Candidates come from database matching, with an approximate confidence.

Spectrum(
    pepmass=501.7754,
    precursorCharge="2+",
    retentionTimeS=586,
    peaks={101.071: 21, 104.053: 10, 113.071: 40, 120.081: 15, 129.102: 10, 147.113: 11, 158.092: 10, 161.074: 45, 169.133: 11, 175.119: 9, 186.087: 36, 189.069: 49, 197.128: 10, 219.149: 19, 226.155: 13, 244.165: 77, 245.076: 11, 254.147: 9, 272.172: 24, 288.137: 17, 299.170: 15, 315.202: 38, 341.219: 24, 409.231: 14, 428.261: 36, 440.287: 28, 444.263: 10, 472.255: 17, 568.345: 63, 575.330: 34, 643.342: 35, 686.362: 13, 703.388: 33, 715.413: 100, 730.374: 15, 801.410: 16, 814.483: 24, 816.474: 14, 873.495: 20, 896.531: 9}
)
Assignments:
y1 +K	147.113
y2 +P	244.165
y4 +PV	440.287
y6 +GA	568.345
y7 +F	715.413
y8 +V	814.483
b2 +GM	189.069
b3 +V	288.137
y1-H2O	129.102
y2-H2O	226.155
a2	161.074
int(PV-CO)	169.133
int(PV)	197.128
immonium M	104.053
immonium F	120.081
Best candidate: GMVFGAPVPK - near certain
Modified residues: none
Calculated monoisotopic mass: 1001.5368 Da
Mass error: -0.6 ppm
Order taken from the database: G1-M2, G5-A6, P7-V8

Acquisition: Conditions of this sample: material: cells. Protein cleavage by trypsin. Spectra from Orbitrap Fusion Lumos.